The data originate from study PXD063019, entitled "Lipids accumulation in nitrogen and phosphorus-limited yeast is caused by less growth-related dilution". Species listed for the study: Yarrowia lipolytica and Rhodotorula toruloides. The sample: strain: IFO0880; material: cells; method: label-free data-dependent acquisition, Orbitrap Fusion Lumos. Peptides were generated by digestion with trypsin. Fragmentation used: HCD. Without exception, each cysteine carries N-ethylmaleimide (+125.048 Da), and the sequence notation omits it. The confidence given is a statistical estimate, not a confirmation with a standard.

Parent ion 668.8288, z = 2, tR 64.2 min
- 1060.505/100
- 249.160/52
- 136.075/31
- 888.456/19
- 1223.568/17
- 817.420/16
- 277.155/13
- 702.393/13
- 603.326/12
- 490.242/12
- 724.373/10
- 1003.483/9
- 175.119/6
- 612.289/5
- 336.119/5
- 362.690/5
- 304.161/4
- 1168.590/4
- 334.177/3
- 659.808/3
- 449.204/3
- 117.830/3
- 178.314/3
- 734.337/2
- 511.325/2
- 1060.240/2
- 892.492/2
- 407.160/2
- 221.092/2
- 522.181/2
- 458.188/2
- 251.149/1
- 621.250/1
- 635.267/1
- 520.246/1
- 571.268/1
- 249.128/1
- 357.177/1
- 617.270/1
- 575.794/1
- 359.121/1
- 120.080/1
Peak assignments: y1 175.12 | y2 304.16 | y3 490.24 | y4 603.33 | y5 702.39 | y6 817.42 | y7 888.46 | y8 1003.48 | y9 1060.51 | y10 1223.57 | y10^2+ 612.29 | b2 277.16 | b3 334.18 | b4 449.20 | b6 635.27 | b7 734.34 | a2 249.16 | internal YG 221.09 | internal YGD 336.12 | internal GDAD 359.12 | imm. Y 136.08
Rank 1: LYGDADVIWER
Est. probability: 99%
Modifications: none | Molecular formula: C61H89N15O19 | Bonds covered: 10 of 10 | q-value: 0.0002 | Neutral mass: 1335.643 Da